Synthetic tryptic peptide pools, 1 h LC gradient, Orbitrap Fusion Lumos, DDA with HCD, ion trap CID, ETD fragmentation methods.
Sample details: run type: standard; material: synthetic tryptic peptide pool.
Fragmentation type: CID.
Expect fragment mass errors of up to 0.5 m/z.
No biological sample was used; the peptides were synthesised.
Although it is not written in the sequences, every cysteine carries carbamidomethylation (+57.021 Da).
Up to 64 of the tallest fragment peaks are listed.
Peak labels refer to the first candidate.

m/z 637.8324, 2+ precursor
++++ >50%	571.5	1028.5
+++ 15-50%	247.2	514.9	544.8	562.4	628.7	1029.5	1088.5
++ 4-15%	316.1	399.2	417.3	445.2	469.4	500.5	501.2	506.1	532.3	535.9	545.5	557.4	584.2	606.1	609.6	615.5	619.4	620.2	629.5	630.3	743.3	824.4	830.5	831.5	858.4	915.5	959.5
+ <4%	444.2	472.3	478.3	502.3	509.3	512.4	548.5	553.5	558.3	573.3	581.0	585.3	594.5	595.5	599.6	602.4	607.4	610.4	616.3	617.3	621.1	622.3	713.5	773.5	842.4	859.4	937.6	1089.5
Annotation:
247.2 y2
316.1 b3
399.2 y4-H2O
445.2 b4
514.9 b10++
532.3 y5
544.8 y10++
562.4 b11-H2O++
571.5 b11++
628.7 parent-H2O++
743.3 b7
773.5 y7
830.5 y8
831.5 y8 isotope
858.4 b8
859.4 b8 isotope
915.5 b9
959.5 y9
1028.5 b10
1029.5 b10 isotope
1088.5 y10
1089.5 y10 isotope
Call: SVEEGKIDGIID
Chance of being right: 99%
Modified residues: none
Monoisotopic mass: 1273.6402 Da
Precursor mass error: +7.9 ppm
Intensity explained: 68%
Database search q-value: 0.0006
Termini: one end was not made by the enzyme